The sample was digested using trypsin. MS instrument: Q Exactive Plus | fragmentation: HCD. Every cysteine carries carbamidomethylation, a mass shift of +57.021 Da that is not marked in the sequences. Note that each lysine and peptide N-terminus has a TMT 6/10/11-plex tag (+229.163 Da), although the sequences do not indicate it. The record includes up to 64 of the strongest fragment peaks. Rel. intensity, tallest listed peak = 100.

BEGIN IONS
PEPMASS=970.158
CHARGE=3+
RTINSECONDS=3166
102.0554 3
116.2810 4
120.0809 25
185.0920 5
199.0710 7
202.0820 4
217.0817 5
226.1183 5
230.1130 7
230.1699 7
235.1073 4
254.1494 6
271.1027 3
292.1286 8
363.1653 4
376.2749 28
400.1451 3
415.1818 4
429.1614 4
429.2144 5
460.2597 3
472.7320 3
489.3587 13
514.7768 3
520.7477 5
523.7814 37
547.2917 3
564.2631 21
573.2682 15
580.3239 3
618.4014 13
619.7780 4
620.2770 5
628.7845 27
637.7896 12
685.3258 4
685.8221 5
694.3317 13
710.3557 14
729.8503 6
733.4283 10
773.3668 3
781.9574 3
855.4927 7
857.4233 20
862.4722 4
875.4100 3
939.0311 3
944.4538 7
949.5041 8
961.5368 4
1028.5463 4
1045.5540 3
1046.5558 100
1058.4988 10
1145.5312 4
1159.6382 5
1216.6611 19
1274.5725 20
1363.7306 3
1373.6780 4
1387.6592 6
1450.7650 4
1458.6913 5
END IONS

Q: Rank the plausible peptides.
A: TESYFSNSELASFGLPSEDELK
How sure: 99%

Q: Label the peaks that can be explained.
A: y1 +K at 376.2749; y2 +L at 489.3587; y3 +E at 618.4014; y4 +D at 733.4283; y5 +E at 862.4722; y6 +S at 949.5041; y7 +P at 1046.5558; y7++ at 523.7814; y8 +L at 1159.6382; y8++ at 580.3239; y9 +G at 1216.6611; y10 +F at 1363.7306; y11 +S at 1450.7650; b2 +TE at 460.2597; b3 +S at 547.2917; b4 +Y at 710.3557; b5 +F at 857.4233; b6 +S at 944.4538; b7 +N at 1058.4988; b8 +S at 1145.5312; b9 +E at 1274.5725; b10 +L at 1387.6592; b11 +A at 1458.6913; y7-H2O at 1028.5463; y7-H2O++ at 514.7768; int(PS) at 185.0920; int(ES-H2O) at 199.0710; int(SN) at 202.0820; int(ES) at 217.0817; int(FS) at 235.1073; int(SFG) at 292.1286; int(ASFG) at 363.1653; int(PSED) at 429.1614; imm. E at 102.0554; imm. F at 120.0809; tag ion at 230.1699

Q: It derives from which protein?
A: ABC transporter substrate-binding protein (E8L03_05610, A0ABX6NCW1), residues 355 to 376 (not unique: other genes encoding it, 1).

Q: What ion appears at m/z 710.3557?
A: m/z 710.3557 represents b4, namely the first 4 residues (TESY), charge 1+.

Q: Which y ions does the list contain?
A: y1, y2, y3, y4, y5, y6, y7, y8, y9, y10 and y11.